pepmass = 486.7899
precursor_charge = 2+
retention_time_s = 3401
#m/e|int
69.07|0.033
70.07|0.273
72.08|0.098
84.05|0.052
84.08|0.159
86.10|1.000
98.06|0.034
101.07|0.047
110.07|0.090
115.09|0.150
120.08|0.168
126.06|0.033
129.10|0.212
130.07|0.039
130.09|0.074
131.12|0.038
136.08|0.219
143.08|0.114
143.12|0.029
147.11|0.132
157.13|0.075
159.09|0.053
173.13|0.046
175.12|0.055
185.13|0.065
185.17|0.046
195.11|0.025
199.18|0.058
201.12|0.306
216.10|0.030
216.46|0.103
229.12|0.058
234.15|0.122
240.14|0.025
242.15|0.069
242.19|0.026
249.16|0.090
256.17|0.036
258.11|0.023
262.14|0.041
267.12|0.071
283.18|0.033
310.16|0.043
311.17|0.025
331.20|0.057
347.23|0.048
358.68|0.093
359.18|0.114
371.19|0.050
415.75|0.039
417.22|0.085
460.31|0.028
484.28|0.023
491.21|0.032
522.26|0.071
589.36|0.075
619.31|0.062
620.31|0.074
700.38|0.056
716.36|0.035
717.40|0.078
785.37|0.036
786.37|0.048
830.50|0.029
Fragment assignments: 84.05: Imm-E-H2O | 84.08: Imm-K-NH3 | 86.10: Imm-L/I | 101.07: Imm-Q | 115.09: a2 | 129.10: y1-H2O | 130.09: y1-NH3 | 143.08: b2 | 147.11: y1 | 234.15: y2 | 256.17: b3 | 347.23: y3 | 371.19: LQE internal | 415.75: y7²⁺ | 460.31: y4 | 589.36: y5 | 700.38: y6-NH3 | 717.40: y6 | 830.50: y7
Ranked matches:
- AALQELLSK	very high, 99%
Elemental formula: C43H77N11O14
Calculated mass: 971.5651 Da
Precursor mass error: +0.1 ppm
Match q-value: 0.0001
Protein: Small ribosomal subunit protein eS25 (Rps25, P62852)
Residues: 86-94
Species: Mus musculus
Neutral mass: 971.565 Da

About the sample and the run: The biological source of the sample is Mus musculus. Recorded for this sample: strain: NRAS-mutated mouse melanoma cells; material: cultured melanoma cells; medium: HAM F-12 with 10% fetal bovine serum; extract: anti-ARAF immunoprecipitation, on-bead tryptic digest. Proteins were digested with trypsin. Run on Q Exactive HF-X, fragmented with HCD.